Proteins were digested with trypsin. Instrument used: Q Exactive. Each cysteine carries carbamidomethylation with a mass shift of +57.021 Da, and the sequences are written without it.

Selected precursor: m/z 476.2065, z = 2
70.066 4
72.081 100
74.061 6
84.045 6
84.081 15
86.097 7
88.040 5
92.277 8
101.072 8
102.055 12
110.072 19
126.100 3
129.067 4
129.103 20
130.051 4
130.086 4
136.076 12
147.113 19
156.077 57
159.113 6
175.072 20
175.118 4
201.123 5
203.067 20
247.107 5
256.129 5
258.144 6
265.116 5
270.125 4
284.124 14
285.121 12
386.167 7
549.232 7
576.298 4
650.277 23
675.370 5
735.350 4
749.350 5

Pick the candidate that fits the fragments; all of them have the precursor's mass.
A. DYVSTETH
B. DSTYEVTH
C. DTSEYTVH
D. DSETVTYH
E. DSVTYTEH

E fits best. Matching the b and y ions to the spectrum gives 2 for A, 3 for B, 1 for C, 3 for D and 7 for E.

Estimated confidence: high
Interpreted peaks: y1 = 156.077 | y2 = 285.121 | y3 = 386.167 | y4 = 549.232 | y5 = 650.277 | y6 = 749.350 | b2 = 203.067 | b3-H2O = 284.124 | a1 = 88.040 | a2 = 175.072 | int. VT = 201.123 | int. TY-H2O = 247.107 | int. TY = 265.116 | imm(V) = 72.081 | imm(T) = 74.061 | imm(E-H2O) = 84.045 | imm(E) = 102.055 | imm(H) = 110.072 | imm(Y) = 136.076